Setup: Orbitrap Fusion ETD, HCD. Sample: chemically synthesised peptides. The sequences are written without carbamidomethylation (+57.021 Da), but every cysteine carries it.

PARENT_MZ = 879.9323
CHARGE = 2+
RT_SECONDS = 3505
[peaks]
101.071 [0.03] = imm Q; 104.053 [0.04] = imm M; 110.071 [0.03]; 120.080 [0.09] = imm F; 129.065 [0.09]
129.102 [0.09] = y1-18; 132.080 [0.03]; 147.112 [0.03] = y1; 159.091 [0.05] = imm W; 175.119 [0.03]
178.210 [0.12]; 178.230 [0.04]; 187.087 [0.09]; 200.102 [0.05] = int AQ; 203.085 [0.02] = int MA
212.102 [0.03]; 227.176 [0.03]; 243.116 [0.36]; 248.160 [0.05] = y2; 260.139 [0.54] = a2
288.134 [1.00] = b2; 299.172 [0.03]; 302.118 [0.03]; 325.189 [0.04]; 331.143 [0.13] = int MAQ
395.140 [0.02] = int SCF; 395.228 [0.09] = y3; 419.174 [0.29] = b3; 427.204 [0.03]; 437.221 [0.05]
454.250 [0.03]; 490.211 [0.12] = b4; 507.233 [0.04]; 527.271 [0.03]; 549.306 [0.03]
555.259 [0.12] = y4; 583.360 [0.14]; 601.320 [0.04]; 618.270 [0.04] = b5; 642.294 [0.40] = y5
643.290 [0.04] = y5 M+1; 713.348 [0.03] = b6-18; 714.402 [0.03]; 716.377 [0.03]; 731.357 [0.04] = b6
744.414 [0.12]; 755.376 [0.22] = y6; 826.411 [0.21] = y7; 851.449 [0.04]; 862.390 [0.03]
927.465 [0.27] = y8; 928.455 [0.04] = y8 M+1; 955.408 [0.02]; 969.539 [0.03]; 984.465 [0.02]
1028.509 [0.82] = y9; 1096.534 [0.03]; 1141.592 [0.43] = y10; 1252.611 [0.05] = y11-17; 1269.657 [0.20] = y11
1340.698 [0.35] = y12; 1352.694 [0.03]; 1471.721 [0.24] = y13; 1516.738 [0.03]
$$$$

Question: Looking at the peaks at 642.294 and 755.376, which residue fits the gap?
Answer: gap=113.082; residue=leucine or isoleucine (L/I); residue mass=113.084

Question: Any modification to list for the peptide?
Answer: None to report.

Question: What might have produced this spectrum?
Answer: {"TWMAQITTAISCFTK": "confident"}

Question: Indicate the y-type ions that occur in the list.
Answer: y1, y2, y3, y4, y5, y6, y7, y8, y9, y10, y11, y12 and y13.